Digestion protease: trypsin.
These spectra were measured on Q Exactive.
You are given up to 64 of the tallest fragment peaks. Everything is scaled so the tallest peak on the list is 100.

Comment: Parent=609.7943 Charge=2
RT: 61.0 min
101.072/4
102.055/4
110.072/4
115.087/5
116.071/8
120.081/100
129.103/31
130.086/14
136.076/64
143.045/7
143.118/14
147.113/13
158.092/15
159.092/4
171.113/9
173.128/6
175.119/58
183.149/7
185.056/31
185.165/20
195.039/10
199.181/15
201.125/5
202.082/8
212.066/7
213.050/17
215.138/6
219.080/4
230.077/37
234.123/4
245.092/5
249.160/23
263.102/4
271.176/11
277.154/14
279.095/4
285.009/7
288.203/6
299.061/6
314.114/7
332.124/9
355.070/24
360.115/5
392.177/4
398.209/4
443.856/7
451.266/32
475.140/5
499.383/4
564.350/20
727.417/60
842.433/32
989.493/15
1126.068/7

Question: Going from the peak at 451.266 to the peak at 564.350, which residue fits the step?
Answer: That is a gap of 113.084, so it matches leucine or isoleucine (L/I) (residue mass 113.084).

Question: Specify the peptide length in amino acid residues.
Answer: Peptide length = 9 residues.

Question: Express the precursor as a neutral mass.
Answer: 1217.574 Da, the result of (m/z minus 1.00728) times 2.

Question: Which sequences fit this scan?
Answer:
* DNFDYIYLR 99%

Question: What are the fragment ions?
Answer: imm. F 120.08; imm. Y 136.08; y1-NH3 158.09; y1 175.12; a2 202.08; b2-H2O 212.07; b2-NH3 213.05; b2 230.08; internal YI-CO 249.16; internal FD 263.10; y2-NH3 271.18; internal YI 277.15; internal DY 279.10; y2 288.20; b3-NH3 360.12; y3 451.27; b4-NH3 475.14; y4 564.35; y5 727.42; y6 842.43

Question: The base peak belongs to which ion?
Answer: The m/z 120.081 peak is imm. F, meaning the immonium ion of phenylalanine.

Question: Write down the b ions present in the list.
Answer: b2.

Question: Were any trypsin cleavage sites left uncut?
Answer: It has none.